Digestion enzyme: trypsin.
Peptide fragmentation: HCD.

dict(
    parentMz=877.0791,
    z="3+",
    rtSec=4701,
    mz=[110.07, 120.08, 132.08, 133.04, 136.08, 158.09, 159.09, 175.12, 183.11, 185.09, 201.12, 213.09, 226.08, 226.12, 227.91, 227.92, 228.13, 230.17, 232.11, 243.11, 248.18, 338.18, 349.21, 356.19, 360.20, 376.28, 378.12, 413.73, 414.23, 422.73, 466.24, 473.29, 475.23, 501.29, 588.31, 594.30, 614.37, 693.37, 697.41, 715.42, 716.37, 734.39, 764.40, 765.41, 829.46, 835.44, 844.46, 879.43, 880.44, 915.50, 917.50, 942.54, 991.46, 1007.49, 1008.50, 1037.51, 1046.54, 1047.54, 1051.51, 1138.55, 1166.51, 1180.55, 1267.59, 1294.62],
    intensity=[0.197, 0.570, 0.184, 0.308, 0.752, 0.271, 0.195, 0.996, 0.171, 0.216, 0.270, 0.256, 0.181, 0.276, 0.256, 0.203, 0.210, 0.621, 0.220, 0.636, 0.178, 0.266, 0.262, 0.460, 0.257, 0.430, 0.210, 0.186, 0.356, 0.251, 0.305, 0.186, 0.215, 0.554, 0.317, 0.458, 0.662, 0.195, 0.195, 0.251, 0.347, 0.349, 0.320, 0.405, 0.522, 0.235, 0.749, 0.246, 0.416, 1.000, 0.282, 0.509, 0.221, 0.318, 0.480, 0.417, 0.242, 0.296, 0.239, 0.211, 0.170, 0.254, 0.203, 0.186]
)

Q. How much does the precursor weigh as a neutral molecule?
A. Neutral mass = 3 × (m/z − 1.00728) = 2628.215 Da.

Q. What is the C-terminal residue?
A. Arginine, symbol R.

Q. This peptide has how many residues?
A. Peptide length = 21 residues.

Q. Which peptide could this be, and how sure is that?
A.
  (tmt)-DGVLTEAMMDAC(cam)VQDAVQQYR (confidence 99%)

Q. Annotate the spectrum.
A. 133.04 = immonium C(cam), 136.08 = immonium Y, 158.09 = y1-NH3, 175.12 = y1, 230.17 = intact tag, 338.18 = y2, 356.19 = VQQ internal, 378.12 = MMD internal, 466.24 = y3, 473.29 = a3, 501.29 = b3, 594.30 = y4, 614.37 = b4, 693.37 = y5, 697.41 = b5-H2O, 715.42 = b5, 764.40 = y6, 844.46 = b6, 879.43 = y7, 915.50 = b7, 1007.49 = y8, 1046.54 = b8, 1047.54 = b8 M+1

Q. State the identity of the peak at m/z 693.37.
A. The identity of the m/z 693.37 peak is y5: the last 5 residues (VQQYR), charge 1+.

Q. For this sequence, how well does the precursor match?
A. By calculation the m/z is 877.0801, which means an error of -1.2 ppm.

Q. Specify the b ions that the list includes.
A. b3, b4, b5, b6, b7 and b8.